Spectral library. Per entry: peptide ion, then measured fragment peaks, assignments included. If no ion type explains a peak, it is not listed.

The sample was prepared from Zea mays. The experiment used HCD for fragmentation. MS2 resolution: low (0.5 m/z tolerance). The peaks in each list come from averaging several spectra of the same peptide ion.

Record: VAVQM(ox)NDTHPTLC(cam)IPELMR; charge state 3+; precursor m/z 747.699
419.3 13 y3
645.4 75 y5
646.4 24 y5 13C
683.8 11 y11(2+)
734.6 13 y12(2+)
848.9 13 y14(2+)
918.6 30 y7
919.6 14 y7 13C
922.7 44 y15(2+)
986.8 16 y16(2+)
1031.6 17 y8
1229.7 100 y10
1230.7 49 y10 13C
1366.8 6 y11
Confidence in the match: confident